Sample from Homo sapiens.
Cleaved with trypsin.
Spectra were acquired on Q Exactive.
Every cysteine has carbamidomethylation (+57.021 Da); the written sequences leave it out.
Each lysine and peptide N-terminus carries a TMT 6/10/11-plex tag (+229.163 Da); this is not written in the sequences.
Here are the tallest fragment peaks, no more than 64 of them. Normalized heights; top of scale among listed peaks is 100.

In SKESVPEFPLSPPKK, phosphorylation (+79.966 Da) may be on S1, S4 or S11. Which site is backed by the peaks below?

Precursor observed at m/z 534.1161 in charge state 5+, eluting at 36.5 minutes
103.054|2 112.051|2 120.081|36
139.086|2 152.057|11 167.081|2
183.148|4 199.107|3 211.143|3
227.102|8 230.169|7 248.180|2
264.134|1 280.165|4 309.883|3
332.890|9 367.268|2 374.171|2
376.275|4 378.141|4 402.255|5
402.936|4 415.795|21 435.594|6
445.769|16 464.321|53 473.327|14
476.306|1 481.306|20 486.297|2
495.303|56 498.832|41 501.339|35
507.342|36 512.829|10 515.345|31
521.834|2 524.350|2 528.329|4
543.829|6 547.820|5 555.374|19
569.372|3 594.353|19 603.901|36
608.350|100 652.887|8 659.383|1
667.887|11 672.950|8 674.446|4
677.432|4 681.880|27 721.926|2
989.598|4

Agreement with b5^2 at 495.303, b7^2 at 608.350 and b8^2 at 681.880 is found for S11 but not for S4. Ion(s) b5^2 at 495.303, b7^2 at 608.350 and b8^2 at 681.880: match for S11, no match for S1. Site assignment: S11 (SKESVPEFPLS[Phospho]PPKK).

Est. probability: 99%
Fragment matches: 376.275 [y1], 367.268 [y2^2], 415.795 [y3^2], 464.321 [y4^2], 309.883 [y4^3], 547.820 [y5^2], 652.887 [y7^2], 435.594 [y7^3], 402.255 [b3^2], 445.769 [b4^2], 989.598 [b5], 495.303 [b5^2], 543.829 [b6^2], 608.350 [b7^2], 681.880 [b8^2], 498.832 [y5-H3PO4^2], 555.374 [y6-H3PO4^2], 603.901 [y7-H3PO4^2], 677.432 [y8-H3PO4^2], 486.297 [b5-H2O^2], 183.148 [int PL-CO], 199.107 [int PE-CO], 211.143 [int PL], 227.102 [int PE], 374.171 [int PEF], 378.141 [int PLS[Phospho]], 120.081 [imm F], 230.169 [intact tag]